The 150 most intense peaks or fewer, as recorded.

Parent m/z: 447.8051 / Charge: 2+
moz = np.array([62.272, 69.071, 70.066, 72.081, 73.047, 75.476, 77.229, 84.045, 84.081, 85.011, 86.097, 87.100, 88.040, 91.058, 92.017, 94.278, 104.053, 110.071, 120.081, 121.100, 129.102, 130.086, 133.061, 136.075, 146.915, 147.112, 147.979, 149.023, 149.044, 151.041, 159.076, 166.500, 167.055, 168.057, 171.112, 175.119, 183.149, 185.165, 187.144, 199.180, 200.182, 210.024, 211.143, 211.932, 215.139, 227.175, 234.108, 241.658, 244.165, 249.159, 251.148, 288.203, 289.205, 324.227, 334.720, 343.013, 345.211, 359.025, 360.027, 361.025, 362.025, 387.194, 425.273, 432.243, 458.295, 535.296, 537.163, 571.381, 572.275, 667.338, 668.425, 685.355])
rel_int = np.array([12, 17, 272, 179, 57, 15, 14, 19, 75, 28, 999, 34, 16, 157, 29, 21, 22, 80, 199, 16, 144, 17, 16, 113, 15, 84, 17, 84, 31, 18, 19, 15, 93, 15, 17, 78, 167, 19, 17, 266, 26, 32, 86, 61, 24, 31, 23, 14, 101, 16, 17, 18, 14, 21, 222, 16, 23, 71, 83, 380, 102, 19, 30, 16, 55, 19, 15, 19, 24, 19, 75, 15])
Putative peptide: LLPIITPK
Match probability: 99%
Next best: none
Elemental formula: C44H79N9O10 | Monoisotopic mass: 893.5950 Da | Precursor error: +0.7 ppm | Share of listed intensity explained: 54% | Bond coverage: 6 of 7 | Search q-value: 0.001 | Observed mass: 893.596 Da | Order taken from the database: none
Labelled peaks: 86.097 [immonium L/I]; 70.066 [immonium P]; 199.180 [a2]; 334.720 [y6^2]; 183.149 [int(LP-CO)]; 129.102 [y1-H2O]; 244.165 [y2]; 211.143 [int(LP)]; 147.112 [y1]; 84.081 [immonium K-NH3]; 668.425 [y6]; 458.295 [y4]; 87.100 [immonium L/I+i]; 227.175 [b2]; 425.273 [int(PIIT)]; 200.182 [a2+i]; 215.139 [int(IT)]; 345.211 [y3]; 324.227 [b3]; 571.381 [y5]; 130.086 [y1-NH3]; 187.144 [int(IT-CO)]

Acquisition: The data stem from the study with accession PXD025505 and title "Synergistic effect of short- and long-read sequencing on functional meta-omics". The sample: organism: human gut metagenome; material: feces; clinical group: healthy; extract: protein fraction from sequential DNA/RNA/protein extraction, in-gel tryptic digest. Peptides were generated by digestion with trypsin. Spectra were acquired on Q Exactive HF.